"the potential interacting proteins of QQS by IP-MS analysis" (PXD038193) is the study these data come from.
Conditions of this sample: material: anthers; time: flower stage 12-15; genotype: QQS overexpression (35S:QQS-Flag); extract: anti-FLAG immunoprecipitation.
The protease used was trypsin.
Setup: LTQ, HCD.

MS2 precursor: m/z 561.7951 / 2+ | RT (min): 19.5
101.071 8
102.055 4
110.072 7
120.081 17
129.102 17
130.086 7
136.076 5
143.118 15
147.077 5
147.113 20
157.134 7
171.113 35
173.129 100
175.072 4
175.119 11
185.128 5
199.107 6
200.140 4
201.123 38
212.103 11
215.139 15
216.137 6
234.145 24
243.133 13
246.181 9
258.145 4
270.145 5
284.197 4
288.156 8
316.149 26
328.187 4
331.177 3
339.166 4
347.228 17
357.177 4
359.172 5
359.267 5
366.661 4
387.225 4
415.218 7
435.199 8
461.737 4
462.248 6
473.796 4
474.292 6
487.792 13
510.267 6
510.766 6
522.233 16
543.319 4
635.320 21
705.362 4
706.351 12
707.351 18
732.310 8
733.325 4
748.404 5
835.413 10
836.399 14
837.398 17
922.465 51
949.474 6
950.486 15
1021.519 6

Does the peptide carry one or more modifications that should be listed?
Yes, record carbamidomethylation on C8.

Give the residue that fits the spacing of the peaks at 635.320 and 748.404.
The gap amounts to 113.084; the matching residue is leucine or isoleucine (L/I) at residue mass 113.084.

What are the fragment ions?
147.113 -> y1 +K, 435.199 -> y3 +C(cam)Q, 522.233 -> y4 +S, 635.320 -> y5 +L, 748.404 -> y6 +I, 922.465 -> y8 +SS, 461.737 -> y8^2, 201.123 -> b2 +TV, 288.156 -> b3 +S, 129.102 -> y1-18, 130.086 -> y1-17, 258.145 -> y2-17, 270.145 -> b3-18, 357.177 -> b4-18, 173.129 -> a2, 387.225 -> int VSSI, 101.071 -> imm. Q

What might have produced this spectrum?
1. TVSSILSC(cam)QK: 0.99

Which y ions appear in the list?
y1, y3, y4, y5, y6 and y8.

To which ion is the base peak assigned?
Ion: a2. m/z: 173.129. Corresponds to the first 2 residues (TV), charge 1+, minus CO.

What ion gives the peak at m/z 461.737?
m/z 461.737: y8^2, the last 8 residues (SSILSCQK), charge 2+.